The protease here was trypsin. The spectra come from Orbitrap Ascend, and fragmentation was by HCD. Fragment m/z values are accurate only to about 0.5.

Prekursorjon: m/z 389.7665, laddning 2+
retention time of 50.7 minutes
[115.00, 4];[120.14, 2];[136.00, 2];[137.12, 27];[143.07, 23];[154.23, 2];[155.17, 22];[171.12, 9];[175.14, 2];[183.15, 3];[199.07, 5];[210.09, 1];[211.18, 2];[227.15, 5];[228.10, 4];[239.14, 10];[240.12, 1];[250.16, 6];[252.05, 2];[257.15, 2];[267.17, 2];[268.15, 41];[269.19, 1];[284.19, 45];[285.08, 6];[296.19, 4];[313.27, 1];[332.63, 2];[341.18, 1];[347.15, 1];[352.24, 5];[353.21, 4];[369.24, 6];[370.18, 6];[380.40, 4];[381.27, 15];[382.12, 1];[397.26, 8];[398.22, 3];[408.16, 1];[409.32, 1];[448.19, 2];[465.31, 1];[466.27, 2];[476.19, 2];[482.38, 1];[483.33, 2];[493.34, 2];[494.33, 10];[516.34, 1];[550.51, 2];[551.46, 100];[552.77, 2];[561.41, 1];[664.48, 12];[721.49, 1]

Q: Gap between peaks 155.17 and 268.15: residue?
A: Delta = 112.98; match: leucine or isoleucine (L/I) (residue mass 113.08).

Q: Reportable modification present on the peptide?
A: Yes. Reportable: a heavy SILAC label on K8.

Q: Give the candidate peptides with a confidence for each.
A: {"GGLGLILK[Label:13C(6)15N(2)]": "99%"}

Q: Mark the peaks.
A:
155.17,y1
268.15,y2
381.27,y3
494.33,y4
551.46,y5
664.48,y6
332.63,y6^2+
115.00,b2
228.10,b3
285.08,b4
398.22,b5
137.12,y1-H2O
250.16,y2-H2O
370.18,a5
382.12,y3 isotope

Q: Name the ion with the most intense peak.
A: The ion y5 accounts for m/z 551.46: the last 5 residues (GLILK), charge 1+.

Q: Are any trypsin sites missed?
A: No site was missed.

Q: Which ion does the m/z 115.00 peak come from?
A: m/z 115.00 is identified as b2, representing the first 2 residues (GG), charge 1+.

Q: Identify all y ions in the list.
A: y1, y2, y3, y4, y5 and y6.